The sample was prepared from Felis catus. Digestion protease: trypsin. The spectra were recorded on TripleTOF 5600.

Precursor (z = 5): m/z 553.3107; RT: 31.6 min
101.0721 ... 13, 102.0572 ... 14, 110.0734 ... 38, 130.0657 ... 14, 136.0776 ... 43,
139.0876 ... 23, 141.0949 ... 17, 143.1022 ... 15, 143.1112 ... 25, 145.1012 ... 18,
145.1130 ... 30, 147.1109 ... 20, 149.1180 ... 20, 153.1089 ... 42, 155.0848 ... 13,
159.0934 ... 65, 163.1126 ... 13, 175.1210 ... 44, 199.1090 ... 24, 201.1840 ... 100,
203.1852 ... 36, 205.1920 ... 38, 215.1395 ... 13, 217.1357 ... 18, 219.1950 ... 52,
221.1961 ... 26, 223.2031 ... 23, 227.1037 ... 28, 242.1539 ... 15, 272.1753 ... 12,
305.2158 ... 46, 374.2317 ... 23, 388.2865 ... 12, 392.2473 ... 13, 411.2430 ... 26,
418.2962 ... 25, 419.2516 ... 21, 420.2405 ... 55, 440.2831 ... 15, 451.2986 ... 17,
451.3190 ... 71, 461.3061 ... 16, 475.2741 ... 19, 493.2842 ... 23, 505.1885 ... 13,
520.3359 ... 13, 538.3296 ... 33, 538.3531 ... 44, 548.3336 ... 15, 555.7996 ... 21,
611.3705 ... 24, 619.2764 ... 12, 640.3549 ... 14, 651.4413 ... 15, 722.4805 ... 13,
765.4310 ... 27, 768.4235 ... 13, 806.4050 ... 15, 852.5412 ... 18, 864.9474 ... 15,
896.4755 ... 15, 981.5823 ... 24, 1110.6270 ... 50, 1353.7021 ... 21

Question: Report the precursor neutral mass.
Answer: It comes to 2761.517 Da, via (m/z − 1.00728) × 5.

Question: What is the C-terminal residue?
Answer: Lysine (K).

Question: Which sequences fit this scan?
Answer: [iTRAQ8plex]-DK[iTRAQ8plex]EEPFSSAEIQAALSK[iTRAQ8plex]
Certainty: very high, 99%

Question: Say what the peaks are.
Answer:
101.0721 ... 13 [Q immonium], 102.0572 ... 14 [?], 110.0734 ... 38 [?], 130.0657 ... 14 [?], 136.0776 ... 43 [?],
139.0876 ... 23 [?], 141.0949 ... 17 [?], 143.1022 ... 15 [?], 143.1112 ... 25 [?], 145.1012 ... 18 [?],
145.1130 ... 30 [?], 147.1109 ... 20 [?], 149.1180 ... 20 [?], 153.1089 ... 42 [?], 155.0848 ... 13 [?],
159.0934 ... 65 [?], 163.1126 ... 13 [?], 175.1210 ... 44 [?], 199.1090 ... 24 [?], 201.1840 ... 100 [?],
203.1852 ... 36 [?], 205.1920 ... 38 [?], 215.1395 ... 13 [?], 217.1357 ... 18 [?], 219.1950 ... 52 [?],
221.1961 ... 26 [?], 223.2031 ... 23 [?], 227.1037 ... 28 [?], 242.1539 ... 15 [?], 272.1753 ... 12 [?],
305.2158 ... 46 [tag ion], 374.2317 ... 23 [?], 388.2865 ... 12 [?], 392.2473 ... 13 [a1], 411.2430 ... 26 [?],
418.2962 ... 25 [?], 419.2516 ... 21 [?], 420.2405 ... 55 [b1], 440.2831 ... 15 [?], 451.2986 ... 17 [?],
451.3190 ... 71 [y1], 461.3061 ... 16 [?], 475.2741 ... 19 [?], 493.2842 ... 23 [?], 505.1885 ... 13 [?],
520.3359 ... 13 [y2-H2O], 538.3296 ... 33 [?], 538.3531 ... 44 [y2], 548.3336 ... 15 [?], 555.7996 ... 21 [?],
611.3705 ... 24 [?], 619.2764 ... 12 [internal-PFSSAE], 640.3549 ... 14 [?], 651.4413 ... 15 [y3], 722.4805 ... 13 [y4],
765.4310 ... 27 [?], 768.4235 ... 13 [?], 806.4050 ... 15 [?], 852.5412 ... 18 [b2], 864.9474 ... 15 [b10++],
896.4755 ... 15 [?], 981.5823 ... 24 [b3], 1110.6270 ... 50 [b4], 1353.7021 ... 21 [?]